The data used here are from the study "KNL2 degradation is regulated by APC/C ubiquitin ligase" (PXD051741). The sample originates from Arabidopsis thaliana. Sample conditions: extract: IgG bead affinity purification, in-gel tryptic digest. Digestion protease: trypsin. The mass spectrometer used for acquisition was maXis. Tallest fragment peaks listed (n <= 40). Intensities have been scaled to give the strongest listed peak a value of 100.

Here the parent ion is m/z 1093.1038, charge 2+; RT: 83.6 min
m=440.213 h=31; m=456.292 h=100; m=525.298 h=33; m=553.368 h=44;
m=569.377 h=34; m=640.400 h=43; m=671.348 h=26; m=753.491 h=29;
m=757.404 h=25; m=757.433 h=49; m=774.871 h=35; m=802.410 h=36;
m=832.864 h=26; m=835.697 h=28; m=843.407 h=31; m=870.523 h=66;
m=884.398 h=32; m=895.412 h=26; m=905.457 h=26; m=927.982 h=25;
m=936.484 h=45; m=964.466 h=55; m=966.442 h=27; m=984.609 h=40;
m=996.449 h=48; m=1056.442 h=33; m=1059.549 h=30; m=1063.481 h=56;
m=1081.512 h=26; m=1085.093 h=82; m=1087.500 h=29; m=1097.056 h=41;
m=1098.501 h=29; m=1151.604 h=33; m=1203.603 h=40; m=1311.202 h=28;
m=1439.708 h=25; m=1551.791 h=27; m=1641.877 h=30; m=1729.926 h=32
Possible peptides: {"ALLFVDNSGADVILGMLPLAR": 0.90}
Formula: C99H165N25O28S
Monoisotopic mass: 2184.1977 Da
Matched intensity: 21%
Backbone bonds with an ion: 5 of 20
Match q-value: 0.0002
Precursor neutral mass: 2184.193 Da
Stretches of unproven order: A1-V5, D6-I13, G15-M16, P18-R21
Labelled peaks:
456.292 → y4
870.523 → y8
757.433 → y7
569.377 → y5
1729.926 → b17
1641.877 → y16